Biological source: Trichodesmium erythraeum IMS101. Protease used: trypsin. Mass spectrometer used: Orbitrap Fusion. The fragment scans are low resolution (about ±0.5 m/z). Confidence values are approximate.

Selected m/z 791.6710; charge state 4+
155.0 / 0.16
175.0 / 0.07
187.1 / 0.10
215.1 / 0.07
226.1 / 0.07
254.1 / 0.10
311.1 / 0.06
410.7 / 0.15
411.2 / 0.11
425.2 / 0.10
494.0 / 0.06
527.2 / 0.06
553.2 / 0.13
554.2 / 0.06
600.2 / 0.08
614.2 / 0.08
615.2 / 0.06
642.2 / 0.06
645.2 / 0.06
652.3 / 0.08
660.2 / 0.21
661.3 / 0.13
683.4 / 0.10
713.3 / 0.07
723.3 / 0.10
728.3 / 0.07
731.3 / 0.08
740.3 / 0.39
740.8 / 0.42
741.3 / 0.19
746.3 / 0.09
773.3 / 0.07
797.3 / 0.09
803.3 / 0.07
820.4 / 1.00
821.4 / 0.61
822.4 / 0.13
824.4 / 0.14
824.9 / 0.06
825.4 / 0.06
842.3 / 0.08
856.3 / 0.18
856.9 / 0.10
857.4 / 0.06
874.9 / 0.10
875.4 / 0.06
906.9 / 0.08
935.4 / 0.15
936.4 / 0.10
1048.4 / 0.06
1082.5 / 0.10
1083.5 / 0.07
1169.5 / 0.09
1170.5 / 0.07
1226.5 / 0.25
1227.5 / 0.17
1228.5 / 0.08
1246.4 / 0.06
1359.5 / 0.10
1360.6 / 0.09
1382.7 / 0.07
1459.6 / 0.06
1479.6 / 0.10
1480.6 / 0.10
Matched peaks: 175.0 = y1, 187.1 = a2, 215.1 = b2, 410.7 = y7++, 425.2 = y3, 553.2 = y4, 554.2 = y4 isotope, 600.2 = b6-NH3, 614.2 = y11++, 652.3 = y5, 723.3 = y6, 728.3 = b7-H2O, 740.8 = y14++, 746.3 = b7, 797.3 = y15++, 803.3 = y7-NH3, 820.4 = y7, 821.4 = y7 isotope, 935.4 = y8, 936.4 = y8 isotope, 1082.5 = y9, 1083.5 = y9 isotope, 1169.5 = y10, 1170.5 = y10 isotope, 1226.5 = y11, 1227.5 = y11 isotope, 1359.5 = b13, 1360.6 = b13 isotope, 1382.7 = y13, 1479.6 = y14, 1480.6 = y14 isotope
Call: ITDSSIEIDKADAVILPGVGSFDPAVQHLR (0.99)
Calculated monoisotopic mass: 3162.6561 Da
Precursor mass error: -0.4 ppm
Bonds covered: 16 of 29
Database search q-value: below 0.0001
Protein: Imidazole glycerol phosphate synthase subunit HisH (hisH, Q113E7)
Location: 30-59
Protein's organism: Trichodesmium erythraeum
Precursor neutral mass: 3162.655 Da
Order taken from the database: I1-T2, D3-E7, I8-A13, V14-I15, G18-V19, H28-L29